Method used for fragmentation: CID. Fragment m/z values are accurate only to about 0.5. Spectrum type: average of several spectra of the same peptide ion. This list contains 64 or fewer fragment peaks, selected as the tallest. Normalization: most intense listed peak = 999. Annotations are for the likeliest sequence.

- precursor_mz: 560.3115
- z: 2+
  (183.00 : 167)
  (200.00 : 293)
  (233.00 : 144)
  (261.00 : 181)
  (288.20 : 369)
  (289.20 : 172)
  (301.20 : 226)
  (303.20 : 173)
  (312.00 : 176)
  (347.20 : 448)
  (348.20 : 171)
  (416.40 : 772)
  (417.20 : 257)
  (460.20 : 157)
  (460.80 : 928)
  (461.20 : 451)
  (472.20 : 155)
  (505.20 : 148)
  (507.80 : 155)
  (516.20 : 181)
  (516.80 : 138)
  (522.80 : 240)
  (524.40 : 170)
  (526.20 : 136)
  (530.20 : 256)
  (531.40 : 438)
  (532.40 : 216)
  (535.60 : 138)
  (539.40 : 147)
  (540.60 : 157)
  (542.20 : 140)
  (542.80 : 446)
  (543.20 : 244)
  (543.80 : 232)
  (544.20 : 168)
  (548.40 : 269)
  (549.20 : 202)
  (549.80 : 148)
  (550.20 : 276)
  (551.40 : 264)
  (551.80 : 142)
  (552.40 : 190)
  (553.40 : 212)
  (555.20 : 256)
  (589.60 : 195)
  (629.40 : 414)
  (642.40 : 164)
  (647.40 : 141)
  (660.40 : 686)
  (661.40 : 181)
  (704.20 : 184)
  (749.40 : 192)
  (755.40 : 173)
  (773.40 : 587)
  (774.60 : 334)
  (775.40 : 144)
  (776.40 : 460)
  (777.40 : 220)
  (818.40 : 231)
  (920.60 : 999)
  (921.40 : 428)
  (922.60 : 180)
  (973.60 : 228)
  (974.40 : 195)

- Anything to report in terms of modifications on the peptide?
  No modifications to list.

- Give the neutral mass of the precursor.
  In daltons, 1118.608, from (m/z − 1.00728) × 2.

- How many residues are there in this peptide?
  A total of 9 residues.

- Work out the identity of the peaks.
  183.00	b2-17
200.00	b2
303.20	y2
347.20	b3
416.40	y3
417.20	y3 M+1
460.20	b4
460.80	y7^2
531.40	y4
642.40	y5-18
660.40	y5
661.40	y5 M+1
704.20	b6
773.40	y6
774.60	y6 M+1
920.60	y7
921.40	y7 M+1
973.60	b8

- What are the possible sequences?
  {"AQFLEDIRK": "99%"}